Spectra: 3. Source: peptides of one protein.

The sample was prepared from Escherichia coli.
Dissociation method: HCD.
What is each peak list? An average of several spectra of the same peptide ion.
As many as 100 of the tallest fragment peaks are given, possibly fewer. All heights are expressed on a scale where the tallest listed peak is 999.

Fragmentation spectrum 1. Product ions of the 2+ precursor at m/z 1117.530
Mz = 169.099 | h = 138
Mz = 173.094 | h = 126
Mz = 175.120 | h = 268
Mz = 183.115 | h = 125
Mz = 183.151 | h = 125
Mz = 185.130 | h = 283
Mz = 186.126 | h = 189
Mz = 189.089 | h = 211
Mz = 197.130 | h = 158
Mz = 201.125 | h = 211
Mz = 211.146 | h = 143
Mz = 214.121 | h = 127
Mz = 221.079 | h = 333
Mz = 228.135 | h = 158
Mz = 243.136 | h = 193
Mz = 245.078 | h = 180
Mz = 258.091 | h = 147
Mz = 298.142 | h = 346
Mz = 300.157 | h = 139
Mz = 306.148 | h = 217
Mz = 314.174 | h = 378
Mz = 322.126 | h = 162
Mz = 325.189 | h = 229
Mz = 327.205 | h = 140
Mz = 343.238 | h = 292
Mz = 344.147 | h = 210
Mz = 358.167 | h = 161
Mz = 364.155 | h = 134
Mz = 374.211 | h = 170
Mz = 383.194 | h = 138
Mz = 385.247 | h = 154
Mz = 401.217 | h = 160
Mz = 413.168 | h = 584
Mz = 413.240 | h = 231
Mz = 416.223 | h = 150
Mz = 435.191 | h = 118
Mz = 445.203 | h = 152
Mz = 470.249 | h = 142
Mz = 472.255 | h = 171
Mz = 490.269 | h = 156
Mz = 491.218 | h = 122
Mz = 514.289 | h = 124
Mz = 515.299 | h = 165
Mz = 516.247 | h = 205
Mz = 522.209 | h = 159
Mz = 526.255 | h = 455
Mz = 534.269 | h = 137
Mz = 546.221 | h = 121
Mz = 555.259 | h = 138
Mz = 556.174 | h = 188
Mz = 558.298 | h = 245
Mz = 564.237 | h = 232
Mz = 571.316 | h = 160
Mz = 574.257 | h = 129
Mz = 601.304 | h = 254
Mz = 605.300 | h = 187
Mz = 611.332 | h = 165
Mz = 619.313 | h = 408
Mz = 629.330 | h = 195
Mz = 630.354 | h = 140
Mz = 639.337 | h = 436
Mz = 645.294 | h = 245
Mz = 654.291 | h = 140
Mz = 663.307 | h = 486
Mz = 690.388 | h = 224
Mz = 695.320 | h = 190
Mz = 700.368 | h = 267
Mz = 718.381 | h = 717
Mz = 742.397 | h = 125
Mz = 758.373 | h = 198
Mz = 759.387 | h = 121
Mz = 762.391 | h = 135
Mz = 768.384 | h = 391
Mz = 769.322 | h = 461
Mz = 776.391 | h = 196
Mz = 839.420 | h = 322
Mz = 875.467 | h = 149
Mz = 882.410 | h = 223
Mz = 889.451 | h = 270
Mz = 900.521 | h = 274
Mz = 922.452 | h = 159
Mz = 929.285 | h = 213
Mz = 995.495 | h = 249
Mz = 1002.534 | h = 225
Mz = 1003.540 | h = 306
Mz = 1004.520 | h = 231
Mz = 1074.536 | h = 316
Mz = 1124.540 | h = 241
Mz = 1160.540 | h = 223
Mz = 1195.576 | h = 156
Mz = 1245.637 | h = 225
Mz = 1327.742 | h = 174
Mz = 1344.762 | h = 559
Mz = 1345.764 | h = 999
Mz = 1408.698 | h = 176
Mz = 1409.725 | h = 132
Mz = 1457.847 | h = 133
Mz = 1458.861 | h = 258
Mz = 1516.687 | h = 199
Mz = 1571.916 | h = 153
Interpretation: LAEVTGFPC[Carbamidomethyl]VPAEDLIEATSD [firm]
Ion assignments: 185.13 -> b2, 221.08 -> y2, 314.17 -> b3, 322.13 -> y3, 385.25 -> a4, 413.24 -> b4, 514.29 -> b5, 522.21 -> y5, 571.32 -> b6, 690.39 -> a7, 700.37 -> b7-H2O, 718.38 -> b7, 1074.54 -> b10, 1160.54 -> y11, 1516.69 -> y14

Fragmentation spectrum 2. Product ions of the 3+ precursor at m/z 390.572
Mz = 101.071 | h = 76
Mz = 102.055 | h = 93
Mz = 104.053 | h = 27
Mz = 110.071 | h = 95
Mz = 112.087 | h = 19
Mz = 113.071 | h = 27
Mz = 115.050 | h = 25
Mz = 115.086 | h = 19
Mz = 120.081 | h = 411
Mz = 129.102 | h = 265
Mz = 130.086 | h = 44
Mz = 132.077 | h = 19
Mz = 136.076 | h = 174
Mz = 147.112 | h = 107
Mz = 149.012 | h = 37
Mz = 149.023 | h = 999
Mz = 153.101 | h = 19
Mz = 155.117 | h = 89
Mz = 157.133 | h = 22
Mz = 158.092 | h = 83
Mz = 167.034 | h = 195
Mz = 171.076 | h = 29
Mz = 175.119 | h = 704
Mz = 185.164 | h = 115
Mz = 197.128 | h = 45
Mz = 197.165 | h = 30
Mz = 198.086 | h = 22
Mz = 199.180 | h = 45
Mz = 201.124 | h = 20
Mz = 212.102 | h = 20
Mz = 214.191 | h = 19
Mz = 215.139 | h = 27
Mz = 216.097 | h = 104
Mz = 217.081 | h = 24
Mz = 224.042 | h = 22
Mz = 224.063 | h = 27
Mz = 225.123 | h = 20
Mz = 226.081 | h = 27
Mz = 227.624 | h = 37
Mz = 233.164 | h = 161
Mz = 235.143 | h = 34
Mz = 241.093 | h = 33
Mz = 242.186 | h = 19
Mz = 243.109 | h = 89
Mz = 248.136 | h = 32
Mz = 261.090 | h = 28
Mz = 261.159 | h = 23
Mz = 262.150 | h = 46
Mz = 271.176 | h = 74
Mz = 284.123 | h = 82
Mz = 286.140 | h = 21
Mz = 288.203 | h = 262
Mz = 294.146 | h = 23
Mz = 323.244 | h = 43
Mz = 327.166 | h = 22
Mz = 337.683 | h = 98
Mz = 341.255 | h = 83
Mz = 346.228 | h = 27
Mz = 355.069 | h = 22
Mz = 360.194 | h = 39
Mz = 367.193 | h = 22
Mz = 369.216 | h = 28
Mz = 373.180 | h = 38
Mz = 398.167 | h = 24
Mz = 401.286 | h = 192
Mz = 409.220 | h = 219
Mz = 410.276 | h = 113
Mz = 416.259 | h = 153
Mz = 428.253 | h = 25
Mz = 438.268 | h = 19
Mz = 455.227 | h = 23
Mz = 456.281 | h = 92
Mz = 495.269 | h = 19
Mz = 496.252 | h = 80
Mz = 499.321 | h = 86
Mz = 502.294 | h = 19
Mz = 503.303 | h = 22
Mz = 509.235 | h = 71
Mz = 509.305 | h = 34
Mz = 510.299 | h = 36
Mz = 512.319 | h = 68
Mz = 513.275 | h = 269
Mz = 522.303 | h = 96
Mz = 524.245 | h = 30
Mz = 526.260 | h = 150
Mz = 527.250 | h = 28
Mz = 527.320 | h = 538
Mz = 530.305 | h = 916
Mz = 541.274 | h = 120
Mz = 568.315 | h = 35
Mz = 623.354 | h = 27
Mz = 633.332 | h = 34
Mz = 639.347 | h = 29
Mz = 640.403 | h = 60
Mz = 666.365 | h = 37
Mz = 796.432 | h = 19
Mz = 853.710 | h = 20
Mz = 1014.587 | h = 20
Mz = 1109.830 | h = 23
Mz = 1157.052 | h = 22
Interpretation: KLVDAINQLR [firm]
Ion assignments: 101.07 -> Imm-Q, 112.09 -> Imm-R-NH3, 158.09 -> y1-NH3, 175.12 -> y1, 214.19 -> a2, 242.19 -> b2, 271.18 -> y2-NH3, 286.14 -> internal VDA, 288.20 -> y2, 323.24 -> b3-H2O, 341.26 -> b3, 369.22 -> b7-NH3++, 416.26 -> y3, 438.27 -> b4-H2O, 456.28 -> b4, 499.32 -> a5, 509.31 -> b5-H2O, 513.28 -> y4-NH3, 527.32 -> b5, 530.31 -> y4, 640.40 -> b6

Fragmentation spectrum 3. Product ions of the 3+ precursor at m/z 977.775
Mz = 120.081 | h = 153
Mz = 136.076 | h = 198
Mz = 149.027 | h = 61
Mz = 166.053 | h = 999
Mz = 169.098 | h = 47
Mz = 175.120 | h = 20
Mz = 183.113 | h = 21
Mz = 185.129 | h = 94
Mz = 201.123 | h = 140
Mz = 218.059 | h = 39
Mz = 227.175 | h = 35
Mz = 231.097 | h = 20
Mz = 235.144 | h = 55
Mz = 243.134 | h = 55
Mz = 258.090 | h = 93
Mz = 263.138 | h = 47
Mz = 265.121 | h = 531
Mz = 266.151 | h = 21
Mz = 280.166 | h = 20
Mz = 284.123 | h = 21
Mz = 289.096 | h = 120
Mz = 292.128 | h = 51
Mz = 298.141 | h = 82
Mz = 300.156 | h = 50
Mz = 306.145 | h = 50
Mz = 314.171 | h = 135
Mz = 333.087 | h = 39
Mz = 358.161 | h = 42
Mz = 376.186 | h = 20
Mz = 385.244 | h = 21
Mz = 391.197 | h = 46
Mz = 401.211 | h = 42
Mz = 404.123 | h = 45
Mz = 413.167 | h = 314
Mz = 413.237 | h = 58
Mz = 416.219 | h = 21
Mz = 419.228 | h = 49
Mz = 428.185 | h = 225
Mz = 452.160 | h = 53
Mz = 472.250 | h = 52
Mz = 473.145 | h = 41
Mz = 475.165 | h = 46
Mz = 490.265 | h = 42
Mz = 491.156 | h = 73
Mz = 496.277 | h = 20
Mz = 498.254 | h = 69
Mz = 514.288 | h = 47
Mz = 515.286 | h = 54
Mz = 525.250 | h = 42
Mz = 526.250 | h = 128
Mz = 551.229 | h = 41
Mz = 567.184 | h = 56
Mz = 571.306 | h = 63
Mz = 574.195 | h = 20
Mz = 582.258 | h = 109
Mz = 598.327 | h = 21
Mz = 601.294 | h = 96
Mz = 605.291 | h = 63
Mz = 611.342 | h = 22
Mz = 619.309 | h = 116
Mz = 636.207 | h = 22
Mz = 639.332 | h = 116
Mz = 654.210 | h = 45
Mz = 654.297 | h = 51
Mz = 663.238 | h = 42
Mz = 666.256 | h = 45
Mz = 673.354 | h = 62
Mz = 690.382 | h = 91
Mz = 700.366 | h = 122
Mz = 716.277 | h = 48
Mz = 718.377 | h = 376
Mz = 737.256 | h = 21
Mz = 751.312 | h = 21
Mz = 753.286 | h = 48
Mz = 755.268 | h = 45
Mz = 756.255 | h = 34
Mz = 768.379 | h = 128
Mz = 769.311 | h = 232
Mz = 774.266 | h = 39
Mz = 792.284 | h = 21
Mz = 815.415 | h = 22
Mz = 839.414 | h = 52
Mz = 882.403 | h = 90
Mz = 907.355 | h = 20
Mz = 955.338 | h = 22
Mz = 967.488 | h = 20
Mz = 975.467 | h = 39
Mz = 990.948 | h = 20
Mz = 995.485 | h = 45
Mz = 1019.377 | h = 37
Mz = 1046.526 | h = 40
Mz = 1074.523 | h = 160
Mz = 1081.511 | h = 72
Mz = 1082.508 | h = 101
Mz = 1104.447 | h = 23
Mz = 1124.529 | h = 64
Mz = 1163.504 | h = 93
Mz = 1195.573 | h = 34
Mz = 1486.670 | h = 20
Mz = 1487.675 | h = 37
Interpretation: LAEVTGFPC[Carbamidomethyl]VPAEDLIEATSDC[Carbamidomethyl]GAYVM[Oxidation] [firm]
Ion assignments: 120.08 -> Imm-F, 136.08 -> Imm-Y, 166.05 -> y1, 169.10 -> internal PA, 185.13 -> b2, 201.12 -> y2-CH4SO, 218.06 -> internal C[Carbamidomethyl]G, 227.18 -> internal LI, 235.14 -> internal YV-CO, 243.13 -> internal IE, 258.09 -> internal PC[Carbamidomethyl], 263.14 -> internal YV, 265.12 -> y2, 289.10 -> internal C[Carbamidomethyl]GA, 292.13 -> internal GAY, 298.14 -> internal PAE, 300.16 -> internal AEV, 306.15 -> internal TGF, 314.17 -> b3, 333.09 -> internal DC[Carbamidomethyl]G, 358.16 -> internal EDL, 385.24 -> a4, 391.20 -> internal GAYV, 404.12 -> internal DC[Carbamidomethyl]GA, 413.17 -> internal PAED, 413.24 -> b4, 428.19 -> y3, 452.16 -> internal C[Carbamidomethyl]GAY, 496.28 -> b5-H2O, 514.29 -> b5, 525.25 -> internal PC[Carbamidomethyl]VPA, 526.25 -> internal PAEDL, 571.31 -> b6, 639.33 -> internal PAEDLI, 654.30 -> internal PC[Carbamidomethyl]VPAE, 690.38 -> a7, 700.37 -> b7-H2O, 716.28 -> y6, 718.38 -> b7, 815.42 -> b8, 975.47 -> b9, 1019.38 -> y9, 1046.53 -> a10, 1074.52 -> b10, 1486.67 -> b14

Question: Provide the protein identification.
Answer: Aspartate ammonia-lyase (aspA, P0AC38).

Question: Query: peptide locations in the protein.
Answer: KLVDAINQLR (162-171), LAEVTGFPCVPAEDLIEATSD (253-273), LAEVTGFPCVPAEDLIEATSDCGAYVM (253-279).

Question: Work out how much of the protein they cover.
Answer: Sequence coverage is 8% (37 of 478 residues).